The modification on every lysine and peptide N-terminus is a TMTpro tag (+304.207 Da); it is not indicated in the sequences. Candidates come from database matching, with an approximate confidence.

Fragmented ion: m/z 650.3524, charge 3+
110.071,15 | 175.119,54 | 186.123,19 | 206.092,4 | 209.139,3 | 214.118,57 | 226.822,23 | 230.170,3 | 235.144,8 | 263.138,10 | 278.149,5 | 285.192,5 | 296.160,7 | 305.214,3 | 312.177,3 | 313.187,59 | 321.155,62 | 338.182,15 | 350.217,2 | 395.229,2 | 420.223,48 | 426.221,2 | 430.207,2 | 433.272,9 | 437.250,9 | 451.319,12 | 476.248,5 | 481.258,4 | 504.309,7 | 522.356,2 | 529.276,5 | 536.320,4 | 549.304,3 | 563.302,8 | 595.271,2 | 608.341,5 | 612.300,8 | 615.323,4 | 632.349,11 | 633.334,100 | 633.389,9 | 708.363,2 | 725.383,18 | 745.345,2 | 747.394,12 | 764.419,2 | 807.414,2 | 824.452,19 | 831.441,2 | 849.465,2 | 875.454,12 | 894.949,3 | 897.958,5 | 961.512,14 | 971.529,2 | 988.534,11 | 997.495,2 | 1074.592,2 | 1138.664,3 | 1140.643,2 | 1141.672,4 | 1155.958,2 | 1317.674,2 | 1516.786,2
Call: QAQDQLHVLWNHR, almost certain
PTMs: only the fixed ones
Calculated mass: 1948.0352 Da
Error: +0.1 ppm
Share of listed intensity explained: 28%
Bonds covered: 12 of 12
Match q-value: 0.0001
Protein: FecR protein domain-containing protein (Bd3031, Q6MIW4)
Location: 827-839
Observed mass: 1948.035 Da
Order taken from the database: none
Interpreted peaks:
110.071,15 H immonium | 175.119,54 y1+ | 186.123,19 ? | 206.092,4 ? | 209.139,3 ? | 214.118,57 ? | 226.822,23 ? | 230.170,3 ? | 235.144,8 ? | 263.138,10 ? | 278.149,5 ? | 285.192,5 ? | 296.160,7 ? | 305.214,3 cleaved tag | 312.177,3 y2+ | 313.187,59 ? | 321.155,62 ? | 338.182,15 ? | 350.217,2 int(LHV) | 395.229,2 ? | 420.223,48 ? | 426.221,2 y3+ | 430.207,2 ? | 433.272,9 b1+ | 437.250,9 ? | 451.319,12 ? | 476.248,5 ? | 481.258,4 y7++ | 504.309,7 b2+ | 522.356,2 ? | 529.276,5 ? | 536.320,4 ? | 549.304,3 ? | 563.302,8 b7++ | 595.271,2 y4-NH3+ | 608.341,5 ? | 612.300,8 y4+ | 615.323,4 ? | 632.349,11 ? | 633.334,100 ? | 633.389,9 ? | 708.363,2 y5-NH3+ | 725.383,18 y5+ | 745.345,2 ? | 747.394,12 b4+ | 764.419,2 ? | 807.414,2 ? | 824.452,19 y6+ | 831.441,2 ? | 849.465,2 ? | 875.454,12 b5+ | 894.949,3 ? | 897.958,5 ? | 961.512,14 y7+ | 971.529,2 ? | 988.534,11 b6+ | 997.495,2 ? | 1074.592,2 y8+ | 1138.664,3 ? | 1140.643,2 ? | 1141.672,4 ? | 1155.958,2 ? | 1317.674,2 y10+ | 1516.786,2 y12+

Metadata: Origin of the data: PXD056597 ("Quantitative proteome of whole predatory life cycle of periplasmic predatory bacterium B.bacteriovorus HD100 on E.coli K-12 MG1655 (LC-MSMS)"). Source organism: Bdellovibrio bacteriovorus HD100. Recorded for this sample: strain: HD100 and K-12 MG1655; material: cell pellet; genotype: wild type; medium: Ca/HEPES buffer. Digestion protease: trypsin. Note that the instrument was Orbitrap Fusion Lumos.